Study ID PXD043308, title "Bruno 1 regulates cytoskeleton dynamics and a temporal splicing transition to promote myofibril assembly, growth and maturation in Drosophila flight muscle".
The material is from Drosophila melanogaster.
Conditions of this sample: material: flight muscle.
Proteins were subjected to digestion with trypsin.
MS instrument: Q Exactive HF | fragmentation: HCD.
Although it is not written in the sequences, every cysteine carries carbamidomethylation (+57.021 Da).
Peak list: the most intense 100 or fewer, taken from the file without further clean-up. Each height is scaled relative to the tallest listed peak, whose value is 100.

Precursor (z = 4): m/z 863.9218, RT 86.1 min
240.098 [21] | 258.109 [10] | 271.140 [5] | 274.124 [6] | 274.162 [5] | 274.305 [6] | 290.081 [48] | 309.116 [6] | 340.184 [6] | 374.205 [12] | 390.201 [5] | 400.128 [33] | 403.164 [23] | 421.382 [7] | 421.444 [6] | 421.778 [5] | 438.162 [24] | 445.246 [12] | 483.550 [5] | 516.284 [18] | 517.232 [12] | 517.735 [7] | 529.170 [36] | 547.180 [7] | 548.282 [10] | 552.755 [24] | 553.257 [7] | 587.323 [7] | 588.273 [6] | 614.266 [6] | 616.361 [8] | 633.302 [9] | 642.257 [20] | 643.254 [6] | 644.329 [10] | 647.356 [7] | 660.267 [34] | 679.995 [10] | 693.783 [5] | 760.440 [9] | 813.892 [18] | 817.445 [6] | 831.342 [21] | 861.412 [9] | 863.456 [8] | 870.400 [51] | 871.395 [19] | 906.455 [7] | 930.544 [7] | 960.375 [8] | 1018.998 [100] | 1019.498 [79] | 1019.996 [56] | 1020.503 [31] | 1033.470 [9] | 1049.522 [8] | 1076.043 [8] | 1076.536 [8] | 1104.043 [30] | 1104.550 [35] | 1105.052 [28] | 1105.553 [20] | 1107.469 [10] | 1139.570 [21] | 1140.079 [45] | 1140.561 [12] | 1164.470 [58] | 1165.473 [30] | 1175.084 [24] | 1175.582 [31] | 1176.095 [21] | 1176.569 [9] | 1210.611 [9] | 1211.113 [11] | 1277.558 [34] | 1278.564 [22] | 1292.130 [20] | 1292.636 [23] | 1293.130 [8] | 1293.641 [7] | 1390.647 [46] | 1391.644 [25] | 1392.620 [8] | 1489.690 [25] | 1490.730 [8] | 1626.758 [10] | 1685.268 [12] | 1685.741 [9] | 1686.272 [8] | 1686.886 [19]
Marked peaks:
390.201  y3 +QDK
831.342  y7
960.375  y8 +E
1107.469  y9 +F
1164.470  y10 +G
1277.558  y11 +L
1390.647  y12 +I
1489.690  y13 +V
1626.758  y14 +H
813.892  y14(2+)
1018.998  y18(2+)
1104.043  y20(2+) +GL
1139.570  y21(2+) +A
1175.084  y22(2+) +A
1210.611  y23(2+) +A
1292.130  y24(2+) +Y
258.109  b2 +EQ
547.180  b4 +CE
660.267  b5 +I
870.400  b7 +PI
1033.470  b8 +Y
240.098  b2-H2O
400.128  b3-H2O
529.170  b4-H2O
642.257  b5-H2O
271.140  int. AAAG
290.081  int. CE
374.205  int. PIY
403.164  int. CEI
445.246  int. PIYA
516.284  int. PIYAA
548.282  int. PELAH
587.323  int. PIYAAA
647.356  int. PELAHV
643.254  b5-H2O M+1
1019.498  y18(2+) M+1
1019.996  y18(2+) M+2
1020.503  y18(2+) M+3
1104.550  y20(2+) M+1
1105.052  y20(2+) M+2
1105.553  y20(2+) M+3
1140.079  y21(2+) M+1
1165.473  y10 M+1
1175.582  y22(2+) M+1
1211.113  y23(2+) M+1
1278.564  y11 M+1
1292.636  y24(2+) M+1
1293.130  y24(2+) M+2
1293.641  y24(2+) M+3
1391.644  y12 M+1
Leading candidate: EQCEIPIYAAAGLPELAHVILGFEGCSHQDK (very high, 99%)
Modifications: only the fixed ones | Calculated monoisotopic mass: 3451.6541 Da | Precursor error: +1.2 ppm | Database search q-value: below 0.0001 | Protein match: Mitochondrial-processing peptidase subunit alpha (Mppa, Q7K3W2) | Organism: Drosophila melanogaster | Precursor neutral mass: 3451.658 Da | Residues whose order the peaks leave open: E1-Q2, C3-E4, P6-I7, G12-L13, P14-A17, G25-H28, Q29-K31